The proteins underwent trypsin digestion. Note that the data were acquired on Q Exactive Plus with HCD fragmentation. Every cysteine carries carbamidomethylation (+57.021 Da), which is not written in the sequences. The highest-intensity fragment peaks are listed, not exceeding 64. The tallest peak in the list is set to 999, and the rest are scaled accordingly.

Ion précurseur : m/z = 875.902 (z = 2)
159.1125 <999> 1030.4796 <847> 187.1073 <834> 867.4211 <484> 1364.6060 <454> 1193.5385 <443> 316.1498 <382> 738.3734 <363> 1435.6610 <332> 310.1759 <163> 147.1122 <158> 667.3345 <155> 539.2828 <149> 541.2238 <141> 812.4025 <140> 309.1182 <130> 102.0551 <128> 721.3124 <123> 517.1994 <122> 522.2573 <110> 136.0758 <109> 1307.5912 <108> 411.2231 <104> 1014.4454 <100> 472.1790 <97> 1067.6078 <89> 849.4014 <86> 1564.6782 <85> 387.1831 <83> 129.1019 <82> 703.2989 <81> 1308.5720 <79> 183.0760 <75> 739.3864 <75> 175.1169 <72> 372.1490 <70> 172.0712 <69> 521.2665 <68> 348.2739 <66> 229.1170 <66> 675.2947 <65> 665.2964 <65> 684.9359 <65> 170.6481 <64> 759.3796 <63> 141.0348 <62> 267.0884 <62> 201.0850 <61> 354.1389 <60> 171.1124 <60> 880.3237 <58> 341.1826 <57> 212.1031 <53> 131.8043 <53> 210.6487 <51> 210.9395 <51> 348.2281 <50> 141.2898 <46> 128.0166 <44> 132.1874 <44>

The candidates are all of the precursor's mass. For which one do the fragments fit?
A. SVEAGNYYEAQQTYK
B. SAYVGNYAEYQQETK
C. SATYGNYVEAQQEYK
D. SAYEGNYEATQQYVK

Select A (SVEAGNYYEAQQTYK). Ion matches (b and y): 17 for A, 1 for B, 2 for C and 1 for D.

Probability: 99%
Fragment matches: 102.0551 imm. E, 129.1019 y(1)-H2O+, 136.0758 imm. Y, 147.1122 y(1)+, 159.1125 a(2)+, 172.0712 internal GN, 183.0760 internal EA-H2O, 187.1073 b(2)+, 201.0850 internal EA, 229.1170 internal VE, 310.1759 y(2)+, 316.1498 b(3)+, 372.1490 internal EAGN, 387.1831 b(4)+, 411.2231 y(3)+, 521.2665 y(4)-H2O+, 522.2573 y(4)-NH3+, 539.2828 y(4)+, 541.2238 b(6)-NH3+, 667.3345 y(5)+, 703.2989 b(7)-H2O+, 721.3124 b(7)+, 738.3734 y(6)+, 849.4014 y(7)-H2O+, 867.4211 y(7)+, 1030.4796 y(8)+, 1193.5385 y(9)+, 1307.5912 y(10)+, 1364.6060 y(11)+, 1435.6610 y(12)+, 1564.6782 y(13)+